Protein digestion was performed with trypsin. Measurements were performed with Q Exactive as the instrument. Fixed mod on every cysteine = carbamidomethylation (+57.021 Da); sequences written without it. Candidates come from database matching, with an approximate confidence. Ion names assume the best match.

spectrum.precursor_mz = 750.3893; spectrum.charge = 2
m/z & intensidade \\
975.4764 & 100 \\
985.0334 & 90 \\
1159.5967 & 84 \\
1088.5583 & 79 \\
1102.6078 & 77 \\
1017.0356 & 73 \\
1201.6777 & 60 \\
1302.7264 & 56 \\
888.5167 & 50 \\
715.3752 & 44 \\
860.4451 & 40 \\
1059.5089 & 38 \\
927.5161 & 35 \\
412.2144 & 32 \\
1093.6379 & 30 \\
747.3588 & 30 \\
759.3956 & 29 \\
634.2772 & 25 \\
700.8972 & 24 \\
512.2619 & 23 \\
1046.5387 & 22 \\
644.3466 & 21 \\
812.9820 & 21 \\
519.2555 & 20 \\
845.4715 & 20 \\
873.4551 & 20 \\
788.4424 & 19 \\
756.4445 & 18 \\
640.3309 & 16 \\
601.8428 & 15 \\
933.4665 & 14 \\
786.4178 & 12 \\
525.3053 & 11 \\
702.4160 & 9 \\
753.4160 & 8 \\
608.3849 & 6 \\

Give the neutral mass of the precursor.
Evaluating 2 × (m/z − 1.00728) gives 1498.764 Da.

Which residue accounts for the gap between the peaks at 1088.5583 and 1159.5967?
Subtraction gives 71.0384, which matches the residue mass of alanine (A) (71.0371).

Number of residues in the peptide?
Residue count: 14.

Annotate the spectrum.
519.26 [y5] | 634.28 [y6 +D] | 747.36 [y7 +I] | 860.45 [y8 +L] | 975.48 [y9 +D] | 1088.56 [y10 +I] | 1159.60 [y11 +A] | 644.35 [y12^2 +K] | 412.21 [b4] | 525.31 [b5 +I] | 640.33 [b6 +D] | 753.42 [b7 +L]

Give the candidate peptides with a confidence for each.
#1 PDKAIDLIDEAGSR - very strong

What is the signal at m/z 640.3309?
The ion observed at m/z 640.3309 is b6. It represents the first 6 residues (PDKAID), charge 1+.

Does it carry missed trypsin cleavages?
1 in total, after K3.

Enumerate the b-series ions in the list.
b4, b5, b6 and b7.

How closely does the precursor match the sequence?
Taking 750.3886 as the calculated m/z, the error equals +0.9 ppm.